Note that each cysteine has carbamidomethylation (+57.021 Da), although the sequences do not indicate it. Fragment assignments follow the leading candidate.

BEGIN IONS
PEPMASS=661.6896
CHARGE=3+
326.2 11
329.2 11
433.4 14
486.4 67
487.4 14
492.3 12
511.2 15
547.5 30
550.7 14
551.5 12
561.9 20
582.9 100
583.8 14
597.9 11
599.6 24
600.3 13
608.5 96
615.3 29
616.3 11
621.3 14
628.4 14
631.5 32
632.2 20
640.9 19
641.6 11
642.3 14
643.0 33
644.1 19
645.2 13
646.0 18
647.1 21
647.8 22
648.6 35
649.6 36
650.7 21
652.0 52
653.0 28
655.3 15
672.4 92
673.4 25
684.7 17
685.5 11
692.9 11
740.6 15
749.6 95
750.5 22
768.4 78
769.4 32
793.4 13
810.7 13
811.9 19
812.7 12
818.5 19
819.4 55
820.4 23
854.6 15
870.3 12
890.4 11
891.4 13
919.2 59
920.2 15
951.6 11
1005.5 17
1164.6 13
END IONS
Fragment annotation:
y4	486.4
y5	615.3
y6	672.4
y7	819.4
y8	890.4
y9	1005.5
y11²⁺	608.5
b6	655.3
b7	768.4
b8²⁺	433.4
b10²⁺	547.5
b11	1164.6
b11²⁺	582.9
b14²⁺	749.6
b16²⁺	854.6
b17²⁺	919.2
y4+i	487.4
y5+i	616.3
y6+i	673.4
b7+i	769.4
y7+i	820.4
Proposed sequence: RVNGIDIPLDAFGEPLEK
Probability: 0.99
Modified residues: none | Chemical formula: C89H143N23O28 | Intensity explained: 53% | Bond coverage: 11 of 17 | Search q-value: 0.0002 | Protein: NAD(P)-binding domain-containing protein (KP509_02G093000, A0A8T2VGU6) | Position in protein: 247-264 | Precursor neutral mass: 1982.047 Da | Order not fixed by the main ion series: R1-D6, P15-L16

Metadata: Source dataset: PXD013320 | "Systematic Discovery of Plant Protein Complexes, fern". Taxon: Ceratopteris richardii. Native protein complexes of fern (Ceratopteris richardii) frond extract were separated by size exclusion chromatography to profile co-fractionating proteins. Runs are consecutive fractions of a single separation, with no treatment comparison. Experimental condition: run type: fraction series; material: frond extract; extract: native extract, size exclusion chromatography. Proteins were subjected to digestion with trypsin. The instrument in this experiment was Orbitrap Fusion. Fragments were measured at unit resolution, so match them within 0.5 m/z.